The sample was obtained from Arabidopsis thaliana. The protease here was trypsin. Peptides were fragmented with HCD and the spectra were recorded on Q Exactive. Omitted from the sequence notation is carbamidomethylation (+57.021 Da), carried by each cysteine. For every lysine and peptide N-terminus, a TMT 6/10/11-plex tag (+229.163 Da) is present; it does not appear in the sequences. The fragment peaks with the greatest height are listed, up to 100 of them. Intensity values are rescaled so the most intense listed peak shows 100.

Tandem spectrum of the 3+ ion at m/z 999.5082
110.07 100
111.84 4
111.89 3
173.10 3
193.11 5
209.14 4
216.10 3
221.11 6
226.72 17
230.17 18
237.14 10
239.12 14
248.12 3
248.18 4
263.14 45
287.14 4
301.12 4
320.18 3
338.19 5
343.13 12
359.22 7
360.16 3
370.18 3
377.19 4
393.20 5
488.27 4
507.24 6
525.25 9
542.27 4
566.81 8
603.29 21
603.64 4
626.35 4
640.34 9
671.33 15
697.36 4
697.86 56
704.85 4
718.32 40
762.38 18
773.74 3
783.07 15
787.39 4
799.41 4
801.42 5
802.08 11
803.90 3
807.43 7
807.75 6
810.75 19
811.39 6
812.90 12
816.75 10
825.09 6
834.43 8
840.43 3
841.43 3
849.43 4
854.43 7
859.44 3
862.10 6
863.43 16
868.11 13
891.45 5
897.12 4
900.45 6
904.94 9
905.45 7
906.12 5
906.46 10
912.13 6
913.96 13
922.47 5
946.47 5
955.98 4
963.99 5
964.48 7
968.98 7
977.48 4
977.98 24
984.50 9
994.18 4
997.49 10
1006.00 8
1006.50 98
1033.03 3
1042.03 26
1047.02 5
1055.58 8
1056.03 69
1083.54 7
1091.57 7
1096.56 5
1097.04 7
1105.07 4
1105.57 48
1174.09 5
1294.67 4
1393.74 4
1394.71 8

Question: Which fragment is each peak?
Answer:
m/z 110.07: Imm-H
m/z 173.10: TA internal
m/z 209.14: VH-CO internal
m/z 216.10: TN internal
m/z 221.11: HT-H2O internal
m/z 230.17: tag ion
m/z 237.14: VH internal
m/z 239.12: HT internal
m/z 263.14: y2+
m/z 287.14: TQG internal
m/z 320.18: VHT-H2O internal
m/z 338.19: VHT internal
m/z 359.22: b1+
m/z 360.16: y3-NH3+
m/z 377.19: y3+
m/z 488.27: b2+
m/z 566.81: b6++
m/z 603.29: b3+
m/z 640.34: b7++
m/z 697.86: b8++
m/z 718.32: b4+
m/z 762.38: b9++
m/z 787.39: y7+
m/z 803.90: b10-H2O++
m/z 812.90: b10++
m/z 854.43: b11-H2O++
m/z 863.43: b11++
m/z 904.94: b12-H2O++
m/z 905.45: b12-NH3++
m/z 913.96: b12++
m/z 968.98: b13-H2O++
m/z 977.98: b13++
m/z 997.49: b14-H2O++
m/z 1006.50: b14++
m/z 1047.02: b15-H2O++
m/z 1056.03: b15++
m/z 1096.56: b16-H2O++
m/z 1097.04: b16-NH3++
m/z 1105.57: b16++
m/z 1174.09: b17++
m/z 1394.71: b8+

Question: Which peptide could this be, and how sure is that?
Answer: EEDDGKFDETTTQGVVHTATNPF
Estimated confidence: near certain

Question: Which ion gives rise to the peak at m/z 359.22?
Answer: That peak, m/z 359.22, is b1+: the first residue (E), charge 1+.